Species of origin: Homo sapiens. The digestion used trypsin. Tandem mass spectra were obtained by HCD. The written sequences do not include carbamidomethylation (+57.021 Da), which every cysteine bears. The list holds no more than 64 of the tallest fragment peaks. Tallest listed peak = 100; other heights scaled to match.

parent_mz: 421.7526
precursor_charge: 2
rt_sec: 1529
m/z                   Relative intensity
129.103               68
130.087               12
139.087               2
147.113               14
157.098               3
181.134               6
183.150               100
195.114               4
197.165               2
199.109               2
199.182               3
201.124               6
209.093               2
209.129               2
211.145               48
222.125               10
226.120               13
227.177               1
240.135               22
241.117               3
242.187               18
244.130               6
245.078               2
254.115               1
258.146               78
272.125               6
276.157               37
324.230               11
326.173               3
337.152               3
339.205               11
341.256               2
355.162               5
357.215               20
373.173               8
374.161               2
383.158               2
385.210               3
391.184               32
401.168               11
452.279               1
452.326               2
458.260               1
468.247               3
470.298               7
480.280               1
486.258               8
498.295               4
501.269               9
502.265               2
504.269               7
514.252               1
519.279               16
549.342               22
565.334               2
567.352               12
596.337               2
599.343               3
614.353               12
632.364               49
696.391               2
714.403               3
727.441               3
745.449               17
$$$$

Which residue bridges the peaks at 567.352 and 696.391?
The gap equals 129.039 and corresponds to glutamate (E), which has a residue mass of 129.043.

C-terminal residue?
That is lysine (K).

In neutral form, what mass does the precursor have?
By the relation M = (m/z − 1.00728) × 2, M is 841.491 Da.

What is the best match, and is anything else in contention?
PIIKDEK [99%]

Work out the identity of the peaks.
183.150 → a2
258.146 → y2-H2O
129.103 → y1-H2O
632.364 → y5
211.145 → b2
276.157 → y2
391.184 → y3
549.342 → b5-H2O
357.215 → int IKD
242.187 → int IK
745.449 → y6
519.279 → y4
147.113 → y1
567.352 → b5
614.353 → y5-H2O
130.087 → y1-NH3
324.230 → b3
501.269 → y4-H2O
486.258 → int IKDE
373.173 → y3-H2O
470.298 → int IIKD
244.130 → int KD
199.182 → int II-CO
727.441 → y6-H2O
452.326 → b4
245.078 → int DE
374.161 → y3-NH3
696.391 → b6
227.177 → int II

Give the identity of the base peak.
m/z 183.150: a2, the first 2 residues (PI), charge 1+, minus CO.